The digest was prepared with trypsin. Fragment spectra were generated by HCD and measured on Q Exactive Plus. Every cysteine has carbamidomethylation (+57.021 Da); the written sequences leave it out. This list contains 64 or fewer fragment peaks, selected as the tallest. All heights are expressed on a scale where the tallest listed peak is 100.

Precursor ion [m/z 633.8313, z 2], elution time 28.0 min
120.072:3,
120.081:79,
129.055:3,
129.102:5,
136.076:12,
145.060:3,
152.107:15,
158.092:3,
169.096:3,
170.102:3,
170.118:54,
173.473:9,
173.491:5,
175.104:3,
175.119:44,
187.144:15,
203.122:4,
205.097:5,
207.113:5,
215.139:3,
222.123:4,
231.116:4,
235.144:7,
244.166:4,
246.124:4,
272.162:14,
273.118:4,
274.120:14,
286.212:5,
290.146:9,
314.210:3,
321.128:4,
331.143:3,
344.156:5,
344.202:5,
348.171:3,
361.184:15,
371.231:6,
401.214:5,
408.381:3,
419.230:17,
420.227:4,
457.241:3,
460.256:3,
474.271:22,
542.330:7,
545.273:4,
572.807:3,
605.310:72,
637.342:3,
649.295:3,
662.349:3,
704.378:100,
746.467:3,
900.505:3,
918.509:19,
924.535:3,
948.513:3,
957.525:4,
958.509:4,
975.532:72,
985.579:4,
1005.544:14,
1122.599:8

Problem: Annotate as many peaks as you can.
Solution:
| m/z | ion |
|---|---|
| 175.119 | y1+ |
| 290.146 | y2+ |
| 361.184 | y3+ |
| 474.271 | y4+ |
| 605.310 | y5+ |
| 704.378 | y6+ |
| 918.509 | y7+ |
| 975.532 | y8+ |
| 1122.599 | y9+ |
| 145.060 | b2+ |
| 662.349 | b6+ |
| 158.092 | y1-NH3+ |
| 273.118 | y2-NH3+ |
| 344.156 | y3-NH3+ |
| 457.241 | y4-NH3+ |
| 900.505 | y7-H2O+ |
| 957.525 | y8-H2O+ |
| 958.509 | y8-NH3+ |
| 274.120 | b3-H2O+ |
| 331.143 | b4-H2O+ |
| 545.273 | b5-H2O+ |
| 203.122 | VM-CO internal |
| 205.097 | FG internal |
| 231.116 | VM internal |
| 244.166 | GK(+86.04)-CO internal |
| 272.162 | GK(+86.04) internal |
| 286.212 | K(+86.04)V-CO internal |
| 314.210 | K(+86.04)V internal |
| 344.202 | VML internal |
| 371.231 | GK(+86.04)V internal |
| 419.230 | FGK(+86.04) internal |
| 120.081 | imm F |

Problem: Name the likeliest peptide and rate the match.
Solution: GSFGK(+86.04)VMLADR 90%

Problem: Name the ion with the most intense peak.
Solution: m/z 704.378 is y6+: the last 6 residues (VMLADR), charge 1+.

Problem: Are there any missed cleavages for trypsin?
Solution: No missed cleavages.